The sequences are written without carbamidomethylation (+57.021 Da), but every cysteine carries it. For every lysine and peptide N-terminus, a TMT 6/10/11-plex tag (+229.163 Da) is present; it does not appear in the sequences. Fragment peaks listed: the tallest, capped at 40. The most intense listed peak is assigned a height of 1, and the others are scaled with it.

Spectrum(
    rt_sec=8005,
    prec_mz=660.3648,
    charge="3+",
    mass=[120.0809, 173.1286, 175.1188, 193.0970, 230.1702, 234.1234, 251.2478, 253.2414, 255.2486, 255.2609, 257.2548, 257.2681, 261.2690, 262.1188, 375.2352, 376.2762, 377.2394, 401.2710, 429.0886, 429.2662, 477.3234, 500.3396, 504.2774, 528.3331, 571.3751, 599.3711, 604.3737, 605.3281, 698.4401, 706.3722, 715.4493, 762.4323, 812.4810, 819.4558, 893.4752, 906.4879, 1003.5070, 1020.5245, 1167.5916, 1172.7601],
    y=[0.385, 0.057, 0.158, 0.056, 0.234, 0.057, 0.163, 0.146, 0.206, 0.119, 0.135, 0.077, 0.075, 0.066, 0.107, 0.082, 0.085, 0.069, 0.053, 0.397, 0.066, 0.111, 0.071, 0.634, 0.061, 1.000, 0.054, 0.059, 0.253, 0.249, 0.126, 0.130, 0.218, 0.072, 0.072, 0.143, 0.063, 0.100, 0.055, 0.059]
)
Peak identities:
175.1188 y1
375.2352 y3
504.2774 y4
605.3281 y5
706.3722 y6
819.4558 y7
906.4879 y8
1020.5245 y9
1167.5916 y10
429.2662 b3
528.3331 b4
599.3711 b5
698.4401 b6
812.4810 b7
1003.5070 y9-NH3
401.2710 a3
500.3396 a4
571.3751 a5
234.1234 internal-NF-CO
262.1188 internal-NF
120.0809 imm(F)
230.1702 cleaved tag
Putative peptide: GAAVAVNFNSLTTESLR
Est. probability: 0.99
Modified residues: only the fixed ones | Precursor error: +2.0 ppm | Matched intensity: 72% | Source protein: UDP-glucuronosyltransferase (A0A3Q2D3K9) | Residues: 409-425 | Organism: Cyprinodon variegatus | Observed mass: 1978.073 Da | Order not shown by the fragments: G1-A3, S15-L16

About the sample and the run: The sample is from Cyprinodon variegatus. The sample: run type: fraction series; material: liver; sex: male; TMT mix: 5 ethinyl estradiol 100 ng/L pools and 5 solvent control (DMSO) pools; time: 7 days exposure. Digestion of the proteins employed trypsin. Which instrument? LTQ Orbitrap Elite.